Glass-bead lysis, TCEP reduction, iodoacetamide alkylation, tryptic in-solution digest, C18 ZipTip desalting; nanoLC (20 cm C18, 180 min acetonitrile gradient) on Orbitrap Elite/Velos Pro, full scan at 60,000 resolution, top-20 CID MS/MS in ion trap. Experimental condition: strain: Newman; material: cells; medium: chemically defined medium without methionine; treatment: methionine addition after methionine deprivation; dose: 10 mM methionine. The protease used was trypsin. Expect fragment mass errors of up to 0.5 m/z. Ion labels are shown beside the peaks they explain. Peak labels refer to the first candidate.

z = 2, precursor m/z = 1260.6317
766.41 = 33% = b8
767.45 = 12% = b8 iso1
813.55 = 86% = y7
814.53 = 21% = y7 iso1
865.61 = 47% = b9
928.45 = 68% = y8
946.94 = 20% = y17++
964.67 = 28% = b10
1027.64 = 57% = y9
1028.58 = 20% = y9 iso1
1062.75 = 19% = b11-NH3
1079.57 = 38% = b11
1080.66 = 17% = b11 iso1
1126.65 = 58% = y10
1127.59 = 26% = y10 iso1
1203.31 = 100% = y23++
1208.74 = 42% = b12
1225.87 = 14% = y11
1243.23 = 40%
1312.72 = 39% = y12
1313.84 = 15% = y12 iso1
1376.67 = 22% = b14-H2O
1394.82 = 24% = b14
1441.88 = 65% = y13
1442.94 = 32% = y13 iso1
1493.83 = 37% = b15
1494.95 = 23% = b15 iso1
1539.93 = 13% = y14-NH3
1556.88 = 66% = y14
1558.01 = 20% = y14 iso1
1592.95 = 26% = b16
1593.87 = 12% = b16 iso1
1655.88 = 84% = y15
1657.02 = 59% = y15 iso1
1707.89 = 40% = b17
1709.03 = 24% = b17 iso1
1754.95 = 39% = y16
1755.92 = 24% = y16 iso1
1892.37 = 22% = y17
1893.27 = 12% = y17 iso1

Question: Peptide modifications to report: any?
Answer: Yes; a heavy SILAC label on R24.

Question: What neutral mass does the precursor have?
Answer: 2519.249 Da, which is the difference m/z − 1.00728 multiplied by 2.

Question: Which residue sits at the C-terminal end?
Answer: Arginine (R)

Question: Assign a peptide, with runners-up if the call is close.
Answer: DLSNAGAHVVDESVVVDNNIVTSR[Label:13C(6)15N(4)]
How sure: 99%

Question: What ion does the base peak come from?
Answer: What appears at m/z 1203.31 is y23++, namely the last 23 residues (LSNAGAHVVDESVVVDNNIVTSR), charge 2+.

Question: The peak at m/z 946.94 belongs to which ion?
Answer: m/z 946.94 is assigned as y17++, that is, the last 17 residues (HVVDESVVVDNNIVTSR), charge 2+.

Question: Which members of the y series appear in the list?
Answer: y7, y8, y9, y10, y11, y12, y13, y14, y15, y16, y17 and y23.

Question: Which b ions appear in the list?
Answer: b8, b9, b10, b11, b12, b14, b15, b16 and b17.